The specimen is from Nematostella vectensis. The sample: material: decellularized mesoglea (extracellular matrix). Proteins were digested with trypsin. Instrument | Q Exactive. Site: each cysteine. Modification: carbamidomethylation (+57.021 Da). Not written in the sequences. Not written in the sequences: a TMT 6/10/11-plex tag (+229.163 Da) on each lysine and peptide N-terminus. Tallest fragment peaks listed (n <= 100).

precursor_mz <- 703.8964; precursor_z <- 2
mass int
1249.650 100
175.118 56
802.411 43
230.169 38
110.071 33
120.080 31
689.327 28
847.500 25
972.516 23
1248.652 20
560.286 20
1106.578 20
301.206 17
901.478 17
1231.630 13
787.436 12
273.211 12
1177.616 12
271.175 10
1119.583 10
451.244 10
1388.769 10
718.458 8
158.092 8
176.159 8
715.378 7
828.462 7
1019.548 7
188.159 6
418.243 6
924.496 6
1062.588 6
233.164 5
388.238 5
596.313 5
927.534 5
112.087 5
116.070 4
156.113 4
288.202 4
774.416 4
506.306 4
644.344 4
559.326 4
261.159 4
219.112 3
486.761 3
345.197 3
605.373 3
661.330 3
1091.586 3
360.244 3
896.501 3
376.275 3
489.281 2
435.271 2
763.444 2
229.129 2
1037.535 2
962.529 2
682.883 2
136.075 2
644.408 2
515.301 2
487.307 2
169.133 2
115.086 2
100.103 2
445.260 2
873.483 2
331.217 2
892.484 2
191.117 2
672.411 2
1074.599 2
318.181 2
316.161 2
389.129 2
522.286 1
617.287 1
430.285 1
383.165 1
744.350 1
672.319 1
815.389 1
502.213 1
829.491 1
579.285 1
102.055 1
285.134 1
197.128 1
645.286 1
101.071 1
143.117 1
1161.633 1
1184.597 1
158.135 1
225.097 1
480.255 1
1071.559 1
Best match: ASGDEIVAFLR
How sure: near certain
Also possible: none close
Mass error: +1.0 ppm; Cleavages seen: 10 of 10; Protein match: 26S proteasome non-ATPase regulatory subunit 5 (NEMVEDRAFT_v1g246485, A7SP09); Specificity: one end was not made by the enzyme; Order taken from the database: none
Peaks accounted for: {"y1": 175.118, "y2": 288.202, "y3": 435.271, "y4": 506.306, "y5": 605.373, "y6": 718.458, "y7": 847.500, "y8": 962.529, "y9": 1019.548, "y10": 1106.578, "b1": 301.206, "b2": 388.238, "b3": 445.260, "b4": 560.286, "b5": 689.327, "b6": 802.411, "b7": 901.478, "b8": 972.516, "b9": 1119.583, "y1-NH3": 158.092, "y2-NH3": 271.175, "y3-NH3": 418.243, "y4-NH3": 489.281, "y7-H2O": 829.491, "a1": 273.211, "a2": 360.244, "a5": 661.330, "a6": 774.416, "a7": 873.483, "a9": 1091.586, "internal AF-CO": 191.117, "internal AF": 219.112, "internal FL-CO": 233.164, "internal FL": 261.159, "internal VAF": 318.181, "internal SGDE": 389.129, "immonium E": 102.055, "immonium R-NH3": 112.087, "immonium F": 120.080, "whole tag": 230.169}